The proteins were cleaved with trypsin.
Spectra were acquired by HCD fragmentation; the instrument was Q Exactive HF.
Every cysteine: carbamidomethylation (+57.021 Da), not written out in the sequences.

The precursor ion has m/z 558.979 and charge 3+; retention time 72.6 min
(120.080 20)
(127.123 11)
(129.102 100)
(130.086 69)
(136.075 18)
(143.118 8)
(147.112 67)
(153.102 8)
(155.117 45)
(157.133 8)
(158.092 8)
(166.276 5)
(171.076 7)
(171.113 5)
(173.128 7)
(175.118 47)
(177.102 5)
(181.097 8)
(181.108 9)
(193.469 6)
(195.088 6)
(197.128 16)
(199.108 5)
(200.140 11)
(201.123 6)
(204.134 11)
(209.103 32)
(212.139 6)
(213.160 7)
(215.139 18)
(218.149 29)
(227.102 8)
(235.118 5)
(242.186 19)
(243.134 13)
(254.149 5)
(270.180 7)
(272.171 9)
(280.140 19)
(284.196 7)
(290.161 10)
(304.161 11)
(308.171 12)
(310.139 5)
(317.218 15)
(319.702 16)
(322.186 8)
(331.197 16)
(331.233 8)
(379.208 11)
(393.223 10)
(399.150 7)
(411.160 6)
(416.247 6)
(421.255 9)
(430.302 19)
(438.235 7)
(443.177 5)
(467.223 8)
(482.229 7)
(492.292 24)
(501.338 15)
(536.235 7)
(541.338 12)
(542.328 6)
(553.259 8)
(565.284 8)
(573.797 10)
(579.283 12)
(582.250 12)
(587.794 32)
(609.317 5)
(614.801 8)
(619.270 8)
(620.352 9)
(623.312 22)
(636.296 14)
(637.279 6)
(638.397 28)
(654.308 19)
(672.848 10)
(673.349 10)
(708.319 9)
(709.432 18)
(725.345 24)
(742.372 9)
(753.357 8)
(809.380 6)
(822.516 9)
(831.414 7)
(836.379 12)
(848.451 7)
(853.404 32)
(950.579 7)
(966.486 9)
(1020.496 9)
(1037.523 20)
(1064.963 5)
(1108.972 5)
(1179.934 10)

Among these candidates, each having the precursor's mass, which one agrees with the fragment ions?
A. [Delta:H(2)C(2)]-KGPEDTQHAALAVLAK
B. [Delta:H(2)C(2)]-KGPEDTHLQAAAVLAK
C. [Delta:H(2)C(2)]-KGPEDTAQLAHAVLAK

The answer is [Delta:H(2)C(2)]-KGPEDTAQLAHAVLAK, option C. Matched b and y ions: 13 for A, 13 for B and 22 for C.

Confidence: fairly high
Assignments:
| m/z | ion |
|---|---|
| 147.11 | y1+ +K |
| 218.15 | y2+ +A |
| 331.23 | y3+ +L |
| 430.30 | y4+ +V |
| 501.34 | y5+ +A |
| 638.40 | y6+ +H |
| 319.70 | y6++ |
| 709.43 | y7+ +A |
| 822.52 | y8+ +L |
| 950.58 | y9+ +Q |
| 155.12 | b1+ +[Delta:H(2)C(2)]-K |
| 212.14 | b2+ +G |
| 438.24 | b4+ +PE |
| 553.26 | b5+ +D |
| 654.31 | b6+ +T |
| 725.35 | b7+ +A |
| 853.40 | b8+ +Q |
| 966.49 | b9+ +L |
| 1037.52 | b10+ +A |
| 587.79 | b11++ +H |
| 623.31 | b12++ +A |
| 672.85 | b13++ +V |
| 129.10 | y1-H2O+ |
| 130.09 | y1-NH3+ |
| 200.14 | y2-H2O+ |
| 201.12 | y2-NH3+ |
| 536.24 | b5-NH3+ |
| 636.30 | b6-H2O+ |
| 637.28 | b6-NH3+ |
| 708.32 | b7-NH3+ |
| 836.38 | b8-NH3+ |
| 1020.50 | b10-NH3+ |
| 579.28 | b11-NH3++ |
| 614.80 | b12-NH3++ |
| 127.12 | a1+ |
| 143.12 | int(AV-CO) |
| 171.11 | int(AV) |
| 181.11 | int(AH-CO) |
| 199.11 | int(PE-CO) |
| 209.10 | int(AH) |
| 213.16 | int(VL) |
| 227.10 | int(PE) |
| 280.14 | int(AHA) |
| 284.20 | int(AVL) |
| 308.17 | int(HAV) |
| 322.19 | int(LAH) |
| 379.21 | int(AHAV) |
| 393.22 | int(LAHA) |
| 399.15 | int(GPED) |
| 421.26 | int(HAVL) |
| 443.18 | int(PEDT) |
| 673.35 | b13++ isotope |